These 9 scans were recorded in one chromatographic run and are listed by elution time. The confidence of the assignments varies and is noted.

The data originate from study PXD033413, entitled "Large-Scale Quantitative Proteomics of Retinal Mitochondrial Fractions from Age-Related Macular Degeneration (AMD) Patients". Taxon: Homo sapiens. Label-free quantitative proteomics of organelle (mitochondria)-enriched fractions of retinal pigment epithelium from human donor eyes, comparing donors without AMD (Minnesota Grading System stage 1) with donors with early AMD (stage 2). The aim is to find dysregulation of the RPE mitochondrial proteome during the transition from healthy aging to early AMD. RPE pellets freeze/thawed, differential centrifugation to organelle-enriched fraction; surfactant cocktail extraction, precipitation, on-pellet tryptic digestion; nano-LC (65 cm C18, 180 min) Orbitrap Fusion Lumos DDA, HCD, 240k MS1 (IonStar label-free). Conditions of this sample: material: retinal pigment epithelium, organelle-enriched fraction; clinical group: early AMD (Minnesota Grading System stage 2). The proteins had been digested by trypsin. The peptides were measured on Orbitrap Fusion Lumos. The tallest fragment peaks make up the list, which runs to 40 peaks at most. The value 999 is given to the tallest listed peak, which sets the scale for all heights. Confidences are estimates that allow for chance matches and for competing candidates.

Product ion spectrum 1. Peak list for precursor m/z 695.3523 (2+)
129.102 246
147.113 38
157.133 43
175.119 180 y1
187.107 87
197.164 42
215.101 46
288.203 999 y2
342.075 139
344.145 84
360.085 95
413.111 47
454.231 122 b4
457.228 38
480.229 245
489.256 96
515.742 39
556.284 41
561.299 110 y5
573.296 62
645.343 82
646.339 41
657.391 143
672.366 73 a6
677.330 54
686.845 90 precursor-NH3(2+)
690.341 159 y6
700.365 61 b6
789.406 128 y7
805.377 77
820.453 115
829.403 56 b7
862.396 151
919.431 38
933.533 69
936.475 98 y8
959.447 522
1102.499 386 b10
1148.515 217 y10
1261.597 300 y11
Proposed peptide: KLDD[Dehydrated]FVETGDIR (0.45); else KLD[Dehydrated]DFVETGDIR (0.45)
Positional isomers that this scan does not fully resolve.

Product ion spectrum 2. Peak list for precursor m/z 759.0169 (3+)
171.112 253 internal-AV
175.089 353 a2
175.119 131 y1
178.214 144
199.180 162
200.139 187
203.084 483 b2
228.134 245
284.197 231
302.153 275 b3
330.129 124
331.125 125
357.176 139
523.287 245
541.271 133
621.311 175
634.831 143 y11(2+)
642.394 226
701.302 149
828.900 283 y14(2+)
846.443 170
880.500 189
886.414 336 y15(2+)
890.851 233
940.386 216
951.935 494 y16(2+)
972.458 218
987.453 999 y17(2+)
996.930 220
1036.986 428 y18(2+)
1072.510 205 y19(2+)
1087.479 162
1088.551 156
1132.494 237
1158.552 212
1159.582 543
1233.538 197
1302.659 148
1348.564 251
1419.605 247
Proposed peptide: MAVAMDLC[Carbamidomethyl]DRDSPFGSIHPR (0.90)

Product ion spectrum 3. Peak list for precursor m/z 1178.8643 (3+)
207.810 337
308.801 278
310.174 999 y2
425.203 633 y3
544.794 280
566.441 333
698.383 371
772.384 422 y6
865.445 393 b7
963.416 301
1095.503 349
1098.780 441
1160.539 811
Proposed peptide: KIHEDELNDMKDYLSQC[Carbamidomethyl]QQEQESFIDYK via the M+1 peak (0.60); else none of these (0.40)

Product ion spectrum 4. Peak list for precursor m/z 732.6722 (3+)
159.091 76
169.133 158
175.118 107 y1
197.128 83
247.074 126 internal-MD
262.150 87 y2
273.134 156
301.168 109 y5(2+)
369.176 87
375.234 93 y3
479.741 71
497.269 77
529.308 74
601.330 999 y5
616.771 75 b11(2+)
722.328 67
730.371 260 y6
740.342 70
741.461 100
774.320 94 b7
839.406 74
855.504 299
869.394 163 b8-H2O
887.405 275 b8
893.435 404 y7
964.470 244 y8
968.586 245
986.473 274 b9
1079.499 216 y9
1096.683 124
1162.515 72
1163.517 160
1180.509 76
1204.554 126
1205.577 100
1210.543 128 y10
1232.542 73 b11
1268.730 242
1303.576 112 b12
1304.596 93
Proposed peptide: FFD[Dehydrated]HSGTLVMDAYEPEISR (0.55); else FFDHSGT[Dehydrated]LVMDAYEPEISR (0.20); else FFDHS[Dehydrated]GTLVMDAYEPEISR (0.15)
Positional isomers that this scan does not fully resolve.

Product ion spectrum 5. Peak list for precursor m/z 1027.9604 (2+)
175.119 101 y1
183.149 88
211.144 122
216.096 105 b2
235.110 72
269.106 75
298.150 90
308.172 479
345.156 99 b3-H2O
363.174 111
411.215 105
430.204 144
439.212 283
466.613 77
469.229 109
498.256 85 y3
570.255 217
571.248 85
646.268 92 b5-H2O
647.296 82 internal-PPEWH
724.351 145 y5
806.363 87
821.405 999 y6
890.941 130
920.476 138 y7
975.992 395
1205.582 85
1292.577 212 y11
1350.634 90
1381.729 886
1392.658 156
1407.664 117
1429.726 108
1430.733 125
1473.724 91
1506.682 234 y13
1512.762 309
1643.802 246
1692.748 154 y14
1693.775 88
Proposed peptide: NTFWDVD[Dehydrated]GSMVPPEWHR (0.65); else NTFWDVDGS[Dehydrated]MVPPEWHR (0.15); else NTFWD[Dehydrated]VDGSMVPPEWHR (0.05); else none of these (0.15)
Positional isomers that this scan does not fully resolve.

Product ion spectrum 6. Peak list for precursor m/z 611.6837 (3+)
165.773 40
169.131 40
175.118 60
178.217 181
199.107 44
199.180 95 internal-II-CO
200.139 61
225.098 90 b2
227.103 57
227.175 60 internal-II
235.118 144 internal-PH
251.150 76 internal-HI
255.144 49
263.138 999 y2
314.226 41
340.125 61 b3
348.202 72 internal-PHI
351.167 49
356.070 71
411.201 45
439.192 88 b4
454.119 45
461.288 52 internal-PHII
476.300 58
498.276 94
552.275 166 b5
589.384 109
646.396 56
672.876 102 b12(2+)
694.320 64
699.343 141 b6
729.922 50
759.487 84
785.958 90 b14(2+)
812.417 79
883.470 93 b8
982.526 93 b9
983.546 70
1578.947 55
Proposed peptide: HSDVLFLAVKPHIIPF (0.99)

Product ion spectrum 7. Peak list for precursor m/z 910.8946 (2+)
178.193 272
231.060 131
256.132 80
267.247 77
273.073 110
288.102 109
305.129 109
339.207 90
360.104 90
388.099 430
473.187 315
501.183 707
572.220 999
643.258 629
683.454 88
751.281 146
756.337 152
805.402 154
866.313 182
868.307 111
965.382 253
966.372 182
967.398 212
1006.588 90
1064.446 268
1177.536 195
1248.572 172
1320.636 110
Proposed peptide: unidentified

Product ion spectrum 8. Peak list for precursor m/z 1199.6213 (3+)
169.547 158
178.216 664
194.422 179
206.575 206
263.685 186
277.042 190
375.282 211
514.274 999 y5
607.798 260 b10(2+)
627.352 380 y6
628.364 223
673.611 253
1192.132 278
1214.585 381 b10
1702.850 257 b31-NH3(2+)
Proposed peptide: KGHELVNIYC[Carbamidomethyl]PIVVSNAGLFNTYEHLLPGNAR via the M+1 peak (0.50); else KGHELVNIYC[Carbamidomethyl]PIVVSNAGLFN[Deamidated]TYEHLLPGNAR (0.05); else none of these (0.45)
A deamidated peptide is hard to tell from a heavier isotope of the unmodified one.

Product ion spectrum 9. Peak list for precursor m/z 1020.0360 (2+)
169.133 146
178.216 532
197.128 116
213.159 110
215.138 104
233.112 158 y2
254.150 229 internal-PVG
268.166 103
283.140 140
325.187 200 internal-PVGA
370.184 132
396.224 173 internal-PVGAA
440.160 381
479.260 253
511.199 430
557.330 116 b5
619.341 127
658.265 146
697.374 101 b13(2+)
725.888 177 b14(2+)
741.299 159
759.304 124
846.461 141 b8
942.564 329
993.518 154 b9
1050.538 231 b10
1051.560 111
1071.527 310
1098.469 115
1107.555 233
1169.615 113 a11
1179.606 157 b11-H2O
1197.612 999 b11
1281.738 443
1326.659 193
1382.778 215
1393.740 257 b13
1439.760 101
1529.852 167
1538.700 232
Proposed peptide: KLDSLTTSFGFPVGAATLVD (0.90)